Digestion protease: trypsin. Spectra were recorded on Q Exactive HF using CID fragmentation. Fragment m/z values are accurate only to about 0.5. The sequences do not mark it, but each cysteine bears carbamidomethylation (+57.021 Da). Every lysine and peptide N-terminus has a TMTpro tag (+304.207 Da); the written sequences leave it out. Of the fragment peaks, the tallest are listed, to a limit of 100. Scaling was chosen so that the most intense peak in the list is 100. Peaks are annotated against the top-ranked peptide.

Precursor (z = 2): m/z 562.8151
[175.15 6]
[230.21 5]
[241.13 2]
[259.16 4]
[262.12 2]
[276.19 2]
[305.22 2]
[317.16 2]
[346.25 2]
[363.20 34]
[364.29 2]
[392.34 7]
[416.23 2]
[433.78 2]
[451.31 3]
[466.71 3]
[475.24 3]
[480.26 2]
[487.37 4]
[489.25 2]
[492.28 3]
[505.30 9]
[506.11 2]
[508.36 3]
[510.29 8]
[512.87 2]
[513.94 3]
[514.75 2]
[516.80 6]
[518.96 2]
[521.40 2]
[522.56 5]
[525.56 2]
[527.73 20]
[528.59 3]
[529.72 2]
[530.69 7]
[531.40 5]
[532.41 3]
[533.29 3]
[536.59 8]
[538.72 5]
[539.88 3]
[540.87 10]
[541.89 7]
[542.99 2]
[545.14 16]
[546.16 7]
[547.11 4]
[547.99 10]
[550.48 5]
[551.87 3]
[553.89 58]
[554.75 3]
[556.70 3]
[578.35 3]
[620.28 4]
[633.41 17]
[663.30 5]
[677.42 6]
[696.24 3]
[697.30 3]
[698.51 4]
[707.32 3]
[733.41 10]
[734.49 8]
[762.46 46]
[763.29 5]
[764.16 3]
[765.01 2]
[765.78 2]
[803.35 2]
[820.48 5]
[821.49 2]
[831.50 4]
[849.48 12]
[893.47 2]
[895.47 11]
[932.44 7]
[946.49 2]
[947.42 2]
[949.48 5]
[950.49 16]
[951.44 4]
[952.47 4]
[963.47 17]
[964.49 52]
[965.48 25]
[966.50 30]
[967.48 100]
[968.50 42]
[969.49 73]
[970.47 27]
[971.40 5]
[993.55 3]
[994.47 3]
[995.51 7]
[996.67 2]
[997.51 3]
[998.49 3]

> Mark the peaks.
175.15 -> y1 +R | 276.19 -> y2 +T | 363.20 -> y3 +S | 492.28 -> y4 +E | 620.28 -> y5 +Q | 733.41 -> y6 +L | 392.34 -> b1 +S | 505.30 -> b2 +L | 633.41 -> b3 +Q | 762.46 -> b4 +E | 849.48 -> b5 +S | 950.49 -> b6 +T | 259.16 -> y2-NH3 | 475.24 -> y4-NH3 | 487.37 -> b2-H2O | 831.50 -> b5-H2O | 553.89 -> prec-H2O²⁺ | 506.11 -> b2 M+1 | 763.29 -> b4 M+1 | 951.44 -> b6 M+1

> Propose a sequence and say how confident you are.
1. SLQESTR (prob. 99%)

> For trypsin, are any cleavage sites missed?
None present.